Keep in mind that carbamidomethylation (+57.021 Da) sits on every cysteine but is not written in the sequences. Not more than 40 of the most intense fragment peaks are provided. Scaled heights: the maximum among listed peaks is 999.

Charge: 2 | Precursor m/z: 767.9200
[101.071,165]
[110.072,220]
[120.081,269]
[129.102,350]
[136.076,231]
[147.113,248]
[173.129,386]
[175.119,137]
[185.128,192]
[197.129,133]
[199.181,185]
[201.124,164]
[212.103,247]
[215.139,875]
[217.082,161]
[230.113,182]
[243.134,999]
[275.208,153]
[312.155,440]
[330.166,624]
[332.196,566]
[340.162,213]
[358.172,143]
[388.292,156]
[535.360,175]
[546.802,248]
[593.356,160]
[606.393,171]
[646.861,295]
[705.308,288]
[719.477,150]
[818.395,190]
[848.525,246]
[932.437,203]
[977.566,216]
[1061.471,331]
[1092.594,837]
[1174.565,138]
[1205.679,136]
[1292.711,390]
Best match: IESLN(deam)EEIAFLKK (0.99)
Elemental formula: C70H115N15O23 | Mass error: -2.3 ppm | Matched intensity: 73% | Bond coverage: 11 of 12 | Protein's organism: Homo sapiens | Order not fixed by the main ion series: I1-E2
Interpreted peaks:
imm(F)	120.081
y1-H2O	129.102
y1	147.113
internal SL-CO	173.129
internal IA	185.128
internal SL	201.124
a2	215.139
internal ES	217.082
b2	243.134
y2	275.208
b3-H2O	312.155
b3	330.166
internal IAF	332.196
y3	388.292
y4	535.360
y9(2+)	546.802
y5	606.393
y11(2+)	646.861
y6	719.477
y7	848.525
y8	977.566
y9	1092.594
y10	1205.679
y11	1292.711

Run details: The sample under study is from Homo sapiens. Sample details: material: prostate tissue, formalin-fixed paraffin-embedded; method: Super-SILAC spike-in standard, SAX fractionation, Q Exactive; extract: whole cell protein extract, FASP digest. The digestion used trypsin. The fragments were produced by HCD.